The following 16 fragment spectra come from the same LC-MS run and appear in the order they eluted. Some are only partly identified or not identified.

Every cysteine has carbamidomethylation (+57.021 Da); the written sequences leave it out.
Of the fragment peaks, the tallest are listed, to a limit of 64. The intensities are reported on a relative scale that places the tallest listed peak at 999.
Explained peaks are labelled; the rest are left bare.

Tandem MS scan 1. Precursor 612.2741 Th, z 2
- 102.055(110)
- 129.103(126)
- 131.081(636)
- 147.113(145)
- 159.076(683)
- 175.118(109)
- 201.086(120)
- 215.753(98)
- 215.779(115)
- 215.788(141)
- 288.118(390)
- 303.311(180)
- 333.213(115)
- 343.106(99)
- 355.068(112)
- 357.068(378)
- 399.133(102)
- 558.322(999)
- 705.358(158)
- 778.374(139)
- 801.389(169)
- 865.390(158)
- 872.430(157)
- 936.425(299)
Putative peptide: no peptide assigned

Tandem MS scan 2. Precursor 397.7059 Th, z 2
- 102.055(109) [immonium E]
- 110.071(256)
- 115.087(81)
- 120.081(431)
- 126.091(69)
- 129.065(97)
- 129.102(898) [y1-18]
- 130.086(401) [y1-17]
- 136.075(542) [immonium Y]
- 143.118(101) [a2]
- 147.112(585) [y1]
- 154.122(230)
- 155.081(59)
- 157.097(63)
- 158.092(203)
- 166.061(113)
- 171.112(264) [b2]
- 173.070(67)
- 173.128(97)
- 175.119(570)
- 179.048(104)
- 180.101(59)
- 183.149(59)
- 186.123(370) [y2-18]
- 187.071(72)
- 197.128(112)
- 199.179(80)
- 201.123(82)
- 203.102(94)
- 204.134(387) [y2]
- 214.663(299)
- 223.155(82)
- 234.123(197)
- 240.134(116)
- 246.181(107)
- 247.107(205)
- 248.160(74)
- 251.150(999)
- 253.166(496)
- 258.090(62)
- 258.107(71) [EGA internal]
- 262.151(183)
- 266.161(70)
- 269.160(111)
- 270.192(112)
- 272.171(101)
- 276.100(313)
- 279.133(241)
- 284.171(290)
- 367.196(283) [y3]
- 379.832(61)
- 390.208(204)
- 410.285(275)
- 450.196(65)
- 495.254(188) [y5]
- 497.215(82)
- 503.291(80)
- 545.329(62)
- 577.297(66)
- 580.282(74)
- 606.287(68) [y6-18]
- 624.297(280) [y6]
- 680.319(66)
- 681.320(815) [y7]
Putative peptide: LGEGAYGK (90%)

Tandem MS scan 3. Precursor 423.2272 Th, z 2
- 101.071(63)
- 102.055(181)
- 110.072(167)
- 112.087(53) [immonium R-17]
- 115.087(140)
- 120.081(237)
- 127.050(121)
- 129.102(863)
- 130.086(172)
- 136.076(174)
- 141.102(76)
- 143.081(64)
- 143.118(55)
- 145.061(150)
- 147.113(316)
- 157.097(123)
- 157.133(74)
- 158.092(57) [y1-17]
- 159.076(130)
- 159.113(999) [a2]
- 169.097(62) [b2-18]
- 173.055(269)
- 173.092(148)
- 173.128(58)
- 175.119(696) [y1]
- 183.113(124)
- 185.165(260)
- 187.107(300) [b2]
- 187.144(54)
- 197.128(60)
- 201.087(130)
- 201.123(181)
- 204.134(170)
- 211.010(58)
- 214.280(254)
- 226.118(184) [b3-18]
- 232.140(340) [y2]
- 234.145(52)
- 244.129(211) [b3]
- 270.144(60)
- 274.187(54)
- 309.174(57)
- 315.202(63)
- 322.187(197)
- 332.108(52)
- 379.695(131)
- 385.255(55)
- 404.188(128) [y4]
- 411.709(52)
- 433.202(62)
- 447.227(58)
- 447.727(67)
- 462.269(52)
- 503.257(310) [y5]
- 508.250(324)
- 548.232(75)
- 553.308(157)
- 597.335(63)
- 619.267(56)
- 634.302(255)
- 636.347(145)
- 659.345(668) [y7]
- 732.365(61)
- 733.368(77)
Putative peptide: SVGVVGDGR (85%)

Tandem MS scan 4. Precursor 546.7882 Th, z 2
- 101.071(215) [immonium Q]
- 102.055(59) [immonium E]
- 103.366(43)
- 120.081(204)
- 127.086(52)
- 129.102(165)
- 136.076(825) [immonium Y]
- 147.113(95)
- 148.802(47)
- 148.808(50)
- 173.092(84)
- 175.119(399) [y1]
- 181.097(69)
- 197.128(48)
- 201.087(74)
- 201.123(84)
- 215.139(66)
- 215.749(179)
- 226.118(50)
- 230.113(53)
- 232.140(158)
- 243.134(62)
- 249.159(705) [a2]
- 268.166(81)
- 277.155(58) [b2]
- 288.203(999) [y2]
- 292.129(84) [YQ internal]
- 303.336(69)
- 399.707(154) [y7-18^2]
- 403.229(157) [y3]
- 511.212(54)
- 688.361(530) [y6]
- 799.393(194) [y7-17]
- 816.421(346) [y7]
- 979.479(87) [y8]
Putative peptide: LYQGEVDIR (95%)

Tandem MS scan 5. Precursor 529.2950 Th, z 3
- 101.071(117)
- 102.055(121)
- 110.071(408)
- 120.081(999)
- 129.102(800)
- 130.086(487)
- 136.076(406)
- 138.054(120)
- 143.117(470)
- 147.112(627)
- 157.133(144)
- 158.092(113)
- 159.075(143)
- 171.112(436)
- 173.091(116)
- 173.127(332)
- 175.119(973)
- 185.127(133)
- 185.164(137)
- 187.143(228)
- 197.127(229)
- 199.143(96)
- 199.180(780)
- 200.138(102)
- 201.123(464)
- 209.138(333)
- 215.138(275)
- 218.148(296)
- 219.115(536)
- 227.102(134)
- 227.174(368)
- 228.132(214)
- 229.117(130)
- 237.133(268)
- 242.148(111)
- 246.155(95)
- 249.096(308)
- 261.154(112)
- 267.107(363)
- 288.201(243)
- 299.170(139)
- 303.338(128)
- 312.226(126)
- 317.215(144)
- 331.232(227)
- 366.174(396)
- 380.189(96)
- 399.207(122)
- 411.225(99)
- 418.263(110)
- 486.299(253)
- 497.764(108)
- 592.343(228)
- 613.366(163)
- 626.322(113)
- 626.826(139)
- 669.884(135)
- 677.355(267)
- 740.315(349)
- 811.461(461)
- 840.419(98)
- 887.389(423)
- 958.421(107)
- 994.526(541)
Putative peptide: not identified

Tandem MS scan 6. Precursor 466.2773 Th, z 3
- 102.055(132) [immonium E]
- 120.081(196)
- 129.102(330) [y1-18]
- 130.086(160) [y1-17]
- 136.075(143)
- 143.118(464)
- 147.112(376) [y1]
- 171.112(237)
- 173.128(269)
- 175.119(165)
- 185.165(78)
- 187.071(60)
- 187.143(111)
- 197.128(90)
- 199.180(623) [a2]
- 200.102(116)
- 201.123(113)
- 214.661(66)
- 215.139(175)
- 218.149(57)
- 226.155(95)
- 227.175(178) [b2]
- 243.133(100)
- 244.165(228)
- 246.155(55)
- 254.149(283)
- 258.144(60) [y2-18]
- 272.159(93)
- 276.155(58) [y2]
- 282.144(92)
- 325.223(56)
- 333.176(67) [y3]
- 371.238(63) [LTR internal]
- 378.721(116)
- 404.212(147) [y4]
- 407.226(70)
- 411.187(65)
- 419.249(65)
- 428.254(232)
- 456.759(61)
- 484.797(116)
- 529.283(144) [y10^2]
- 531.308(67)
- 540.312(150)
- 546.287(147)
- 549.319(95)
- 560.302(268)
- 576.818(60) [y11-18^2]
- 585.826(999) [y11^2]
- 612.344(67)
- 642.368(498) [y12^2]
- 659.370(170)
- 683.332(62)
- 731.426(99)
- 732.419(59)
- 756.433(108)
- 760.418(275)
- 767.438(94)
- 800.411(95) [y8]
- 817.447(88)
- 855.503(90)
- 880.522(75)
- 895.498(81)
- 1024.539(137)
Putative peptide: ILLTRPAVEAGEK (98%)

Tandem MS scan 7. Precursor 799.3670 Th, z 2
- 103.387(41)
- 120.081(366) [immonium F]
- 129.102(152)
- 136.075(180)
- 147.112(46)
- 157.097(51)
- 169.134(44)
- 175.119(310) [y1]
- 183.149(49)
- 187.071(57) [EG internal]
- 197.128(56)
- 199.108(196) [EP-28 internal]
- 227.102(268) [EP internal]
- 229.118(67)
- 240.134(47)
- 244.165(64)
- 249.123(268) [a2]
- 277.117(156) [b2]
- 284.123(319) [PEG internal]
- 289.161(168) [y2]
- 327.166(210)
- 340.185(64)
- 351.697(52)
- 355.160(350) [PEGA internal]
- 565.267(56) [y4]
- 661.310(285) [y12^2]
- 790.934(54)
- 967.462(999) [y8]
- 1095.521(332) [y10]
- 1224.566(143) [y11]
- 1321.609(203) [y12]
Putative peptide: FEPEGAPSFAFENR (98%)

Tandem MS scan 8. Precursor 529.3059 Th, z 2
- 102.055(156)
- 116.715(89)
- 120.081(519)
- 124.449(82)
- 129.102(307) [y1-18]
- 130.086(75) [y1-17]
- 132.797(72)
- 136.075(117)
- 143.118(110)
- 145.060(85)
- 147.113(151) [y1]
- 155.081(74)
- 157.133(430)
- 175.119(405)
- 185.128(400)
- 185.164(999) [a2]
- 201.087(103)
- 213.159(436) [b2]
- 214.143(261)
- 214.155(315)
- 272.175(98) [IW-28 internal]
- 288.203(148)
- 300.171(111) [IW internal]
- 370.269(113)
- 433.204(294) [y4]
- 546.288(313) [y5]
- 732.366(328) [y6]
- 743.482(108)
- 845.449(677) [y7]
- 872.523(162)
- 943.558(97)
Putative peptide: LVIWINGDK (95%)

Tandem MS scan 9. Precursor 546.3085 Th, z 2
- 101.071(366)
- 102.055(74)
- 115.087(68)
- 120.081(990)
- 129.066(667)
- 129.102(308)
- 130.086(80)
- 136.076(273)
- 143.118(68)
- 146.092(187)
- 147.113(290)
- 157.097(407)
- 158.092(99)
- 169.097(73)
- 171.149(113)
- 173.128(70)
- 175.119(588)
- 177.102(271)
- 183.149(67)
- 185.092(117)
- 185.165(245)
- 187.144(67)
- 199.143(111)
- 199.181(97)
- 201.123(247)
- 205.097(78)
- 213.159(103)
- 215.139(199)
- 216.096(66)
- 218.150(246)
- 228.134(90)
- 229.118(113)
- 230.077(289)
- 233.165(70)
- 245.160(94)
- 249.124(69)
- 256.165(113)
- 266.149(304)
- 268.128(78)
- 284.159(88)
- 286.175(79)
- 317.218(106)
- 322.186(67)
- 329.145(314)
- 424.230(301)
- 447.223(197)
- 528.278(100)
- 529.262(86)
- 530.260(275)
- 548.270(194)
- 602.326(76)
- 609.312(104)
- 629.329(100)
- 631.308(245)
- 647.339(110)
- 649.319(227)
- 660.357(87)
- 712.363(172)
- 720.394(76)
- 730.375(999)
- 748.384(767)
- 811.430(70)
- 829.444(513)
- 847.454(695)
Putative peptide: unidentified

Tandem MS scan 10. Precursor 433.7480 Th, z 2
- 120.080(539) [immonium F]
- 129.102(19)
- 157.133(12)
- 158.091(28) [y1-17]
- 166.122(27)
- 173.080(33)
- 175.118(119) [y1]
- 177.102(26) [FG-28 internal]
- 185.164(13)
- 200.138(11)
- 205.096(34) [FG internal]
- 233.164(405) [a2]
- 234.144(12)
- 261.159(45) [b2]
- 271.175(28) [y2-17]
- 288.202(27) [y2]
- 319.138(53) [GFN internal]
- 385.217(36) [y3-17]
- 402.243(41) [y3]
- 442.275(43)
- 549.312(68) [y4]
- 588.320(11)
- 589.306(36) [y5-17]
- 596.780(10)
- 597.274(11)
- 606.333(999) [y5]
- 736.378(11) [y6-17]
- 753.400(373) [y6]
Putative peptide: LFGFNIR (99%)

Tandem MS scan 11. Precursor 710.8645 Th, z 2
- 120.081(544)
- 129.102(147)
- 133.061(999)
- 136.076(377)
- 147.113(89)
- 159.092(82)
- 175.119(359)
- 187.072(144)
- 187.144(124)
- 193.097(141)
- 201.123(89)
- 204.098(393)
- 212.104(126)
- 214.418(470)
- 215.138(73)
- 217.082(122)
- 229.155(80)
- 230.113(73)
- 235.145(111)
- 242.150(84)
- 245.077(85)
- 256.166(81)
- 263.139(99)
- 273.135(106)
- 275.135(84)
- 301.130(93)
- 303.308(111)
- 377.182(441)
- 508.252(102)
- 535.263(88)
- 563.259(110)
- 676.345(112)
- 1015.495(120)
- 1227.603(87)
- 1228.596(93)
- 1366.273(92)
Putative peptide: no confident match

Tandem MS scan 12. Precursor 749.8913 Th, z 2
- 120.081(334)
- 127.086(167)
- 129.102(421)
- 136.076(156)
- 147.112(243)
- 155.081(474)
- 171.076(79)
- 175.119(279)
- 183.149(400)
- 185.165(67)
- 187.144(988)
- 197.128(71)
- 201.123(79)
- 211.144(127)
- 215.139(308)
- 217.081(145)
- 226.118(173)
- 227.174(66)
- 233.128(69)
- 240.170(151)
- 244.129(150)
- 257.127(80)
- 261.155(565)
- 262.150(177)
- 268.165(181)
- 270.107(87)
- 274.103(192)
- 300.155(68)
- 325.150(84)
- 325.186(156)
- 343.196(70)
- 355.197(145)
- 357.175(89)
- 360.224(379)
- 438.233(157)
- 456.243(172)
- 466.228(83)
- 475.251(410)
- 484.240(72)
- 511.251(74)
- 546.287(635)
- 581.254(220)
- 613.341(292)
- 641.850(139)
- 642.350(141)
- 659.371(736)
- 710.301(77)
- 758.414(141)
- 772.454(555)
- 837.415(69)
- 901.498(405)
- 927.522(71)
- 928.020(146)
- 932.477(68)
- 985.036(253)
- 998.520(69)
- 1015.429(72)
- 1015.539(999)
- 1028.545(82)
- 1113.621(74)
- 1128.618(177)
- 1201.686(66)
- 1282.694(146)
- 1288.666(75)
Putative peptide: unidentified

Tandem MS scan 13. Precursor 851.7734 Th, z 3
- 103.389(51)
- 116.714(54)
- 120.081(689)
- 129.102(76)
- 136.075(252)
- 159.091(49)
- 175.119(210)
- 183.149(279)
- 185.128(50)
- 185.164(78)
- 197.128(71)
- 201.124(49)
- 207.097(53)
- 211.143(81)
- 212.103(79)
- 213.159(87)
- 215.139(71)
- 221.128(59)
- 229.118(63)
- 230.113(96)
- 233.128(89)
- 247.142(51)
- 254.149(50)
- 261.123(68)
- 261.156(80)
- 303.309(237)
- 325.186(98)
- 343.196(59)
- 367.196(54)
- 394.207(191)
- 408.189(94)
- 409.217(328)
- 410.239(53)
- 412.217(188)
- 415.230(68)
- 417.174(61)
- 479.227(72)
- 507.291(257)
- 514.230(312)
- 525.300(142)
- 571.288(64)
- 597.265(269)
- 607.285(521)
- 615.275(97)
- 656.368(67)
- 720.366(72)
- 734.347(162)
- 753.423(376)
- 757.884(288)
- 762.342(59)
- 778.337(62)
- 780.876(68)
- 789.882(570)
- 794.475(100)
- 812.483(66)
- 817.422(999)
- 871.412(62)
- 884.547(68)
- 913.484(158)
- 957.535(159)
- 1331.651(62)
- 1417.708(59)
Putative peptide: unassigned

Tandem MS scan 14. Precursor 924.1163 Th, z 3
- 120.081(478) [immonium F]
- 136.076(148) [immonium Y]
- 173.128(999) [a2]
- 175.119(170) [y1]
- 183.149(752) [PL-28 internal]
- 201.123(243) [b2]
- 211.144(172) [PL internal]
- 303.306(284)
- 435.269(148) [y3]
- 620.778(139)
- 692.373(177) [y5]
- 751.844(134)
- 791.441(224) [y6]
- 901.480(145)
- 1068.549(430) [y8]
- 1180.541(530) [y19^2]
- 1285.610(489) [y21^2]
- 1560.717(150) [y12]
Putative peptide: TVPLSEGEFHLDDYVNYVQEFIR (90%)

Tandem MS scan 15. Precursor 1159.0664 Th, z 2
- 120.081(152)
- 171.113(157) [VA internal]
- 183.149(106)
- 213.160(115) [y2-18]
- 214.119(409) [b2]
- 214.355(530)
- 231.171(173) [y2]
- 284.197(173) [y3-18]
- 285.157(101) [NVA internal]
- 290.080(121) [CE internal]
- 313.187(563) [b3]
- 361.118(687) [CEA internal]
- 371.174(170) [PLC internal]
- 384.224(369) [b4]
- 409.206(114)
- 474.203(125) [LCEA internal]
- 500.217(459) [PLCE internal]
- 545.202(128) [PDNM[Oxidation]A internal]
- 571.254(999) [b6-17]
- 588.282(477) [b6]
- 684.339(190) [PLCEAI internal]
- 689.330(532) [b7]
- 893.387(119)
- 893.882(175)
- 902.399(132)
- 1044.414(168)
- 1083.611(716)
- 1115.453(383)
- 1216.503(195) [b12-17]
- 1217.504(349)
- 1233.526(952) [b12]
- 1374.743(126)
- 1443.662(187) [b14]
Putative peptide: VNVAGM[Oxidation]TPDNM[Oxidation]APLCEAIVAVL (90%)

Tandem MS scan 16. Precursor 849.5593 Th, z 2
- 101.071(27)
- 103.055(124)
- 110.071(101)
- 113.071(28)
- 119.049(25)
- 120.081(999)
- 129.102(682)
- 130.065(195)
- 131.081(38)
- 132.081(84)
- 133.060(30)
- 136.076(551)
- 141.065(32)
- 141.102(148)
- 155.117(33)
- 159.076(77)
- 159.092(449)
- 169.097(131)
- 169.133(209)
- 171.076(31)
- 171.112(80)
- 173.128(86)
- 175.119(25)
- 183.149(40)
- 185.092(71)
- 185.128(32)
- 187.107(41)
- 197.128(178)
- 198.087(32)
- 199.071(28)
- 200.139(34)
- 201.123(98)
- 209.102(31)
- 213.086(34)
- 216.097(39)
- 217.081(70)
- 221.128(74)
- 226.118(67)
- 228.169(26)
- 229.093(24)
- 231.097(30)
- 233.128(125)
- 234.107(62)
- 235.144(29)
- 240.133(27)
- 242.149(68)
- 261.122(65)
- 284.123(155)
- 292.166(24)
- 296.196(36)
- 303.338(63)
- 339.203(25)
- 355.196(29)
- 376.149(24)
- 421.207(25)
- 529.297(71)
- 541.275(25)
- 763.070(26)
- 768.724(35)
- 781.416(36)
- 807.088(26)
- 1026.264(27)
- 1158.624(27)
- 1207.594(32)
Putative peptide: no reliable match

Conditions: Protease for the digest: trypsin. The instrument used was Q Exactive HF.